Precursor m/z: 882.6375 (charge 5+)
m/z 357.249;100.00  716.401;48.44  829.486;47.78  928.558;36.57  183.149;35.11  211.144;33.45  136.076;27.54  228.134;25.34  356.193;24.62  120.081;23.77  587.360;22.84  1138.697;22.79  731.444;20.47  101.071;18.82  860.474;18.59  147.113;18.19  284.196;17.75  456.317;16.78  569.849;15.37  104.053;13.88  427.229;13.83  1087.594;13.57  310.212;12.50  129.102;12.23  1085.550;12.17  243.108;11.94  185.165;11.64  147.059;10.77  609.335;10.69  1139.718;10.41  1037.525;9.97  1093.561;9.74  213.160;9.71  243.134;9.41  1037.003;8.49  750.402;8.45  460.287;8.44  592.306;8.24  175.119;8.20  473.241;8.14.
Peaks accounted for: {"101.071": "imm(Q)", "104.053": "imm(M)", "120.081": "imm(F)", "129.102": "y1-H2O", "136.076": "imm(Y)", "147.113": "y1", "183.149": "internal PI-CO", "185.165": "internal IV-CO", "211.144": "internal PI", "213.160": "internal IV", "228.134": "b2", "243.108": "internal NQ", "243.134": "internal EI", "310.212": "internal PIV", "356.193": "b3", "357.249": "y3", "427.229": "b4", "456.317": "y4", "473.241": "internal VLEM", "569.849": "y10^2", "587.360": "y5", "609.335": "b6-H2O", "716.401": "y6", "750.402": "b14^2", "829.486": "y7", "928.558": "y8", "1093.561": "y19^2", "1138.697": "y10"}
What it could be: {"LNQATVTSNRPGLFYGQC(cam)SEIC(pam)GSNHSFMPIVLEMVPLK": "long shot, 35%", "none of these": "likely, 65%"}
Neutral mass: 4408.151 Da

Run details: The sample was obtained from Mus musculus. Conditions of this sample: genotype: wild type; material: intestine; extract: integral membrane fraction (carbonate-extracted); time: adult. enzyme=trypsin.